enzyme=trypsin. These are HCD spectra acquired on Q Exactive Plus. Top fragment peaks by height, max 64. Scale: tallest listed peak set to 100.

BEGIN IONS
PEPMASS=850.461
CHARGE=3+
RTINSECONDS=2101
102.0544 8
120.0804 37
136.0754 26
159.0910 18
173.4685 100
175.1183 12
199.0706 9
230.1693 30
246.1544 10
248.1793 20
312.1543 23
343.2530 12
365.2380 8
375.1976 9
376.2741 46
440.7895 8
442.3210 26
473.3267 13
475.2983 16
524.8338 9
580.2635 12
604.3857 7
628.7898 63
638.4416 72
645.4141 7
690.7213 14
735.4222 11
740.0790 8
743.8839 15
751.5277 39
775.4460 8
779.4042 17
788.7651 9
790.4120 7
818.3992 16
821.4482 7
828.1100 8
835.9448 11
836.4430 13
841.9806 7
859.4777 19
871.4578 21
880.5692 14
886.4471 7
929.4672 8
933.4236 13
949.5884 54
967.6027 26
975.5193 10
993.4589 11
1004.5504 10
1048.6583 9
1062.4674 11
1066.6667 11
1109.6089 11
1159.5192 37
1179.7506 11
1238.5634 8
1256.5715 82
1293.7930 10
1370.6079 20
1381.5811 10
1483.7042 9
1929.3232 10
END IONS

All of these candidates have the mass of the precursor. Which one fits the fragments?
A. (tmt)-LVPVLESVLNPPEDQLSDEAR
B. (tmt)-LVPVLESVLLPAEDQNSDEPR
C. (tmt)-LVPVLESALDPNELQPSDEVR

A, i.e. (tmt)-LVPVLESVLNPPEDQLSDEAR. The counts of b and y ions that match are 21 for A, 11 for B and 7 for C.

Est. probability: 99%
Ions assigned: 175.1183 (y1+ +R) | 246.1544 (y2+ +A) | 375.1976 (y3+ +E) | 818.3992 (y7+) | 933.4236 (y8+ +D) | 1062.4674 (y9+ +E) | 1159.5192 (y10+ +P) | 580.2635 (y10++) | 1256.5715 (y11+ +P) | 628.7898 (y11++) | 1370.6079 (y12+ +N) | 1483.7042 (y13+ +L) | 343.2530 (b1+ +(tmt)-L) | 442.3210 (b2+ +V) | 638.4416 (b4+ +PV) | 751.5277 (b5+ +L) | 880.5692 (b6+ +E) | 967.6027 (b7+ +S) | 1066.6667 (b8+ +V) | 1179.7506 (b9+ +L) | 1293.7930 (b10+ +N) | 1238.5634 (y11-H2O+) | 949.5884 (b7-H2O+) | 1048.6583 (b8-H2O+) | 102.0544 (immonium E) | 230.1693 (cleaved tag)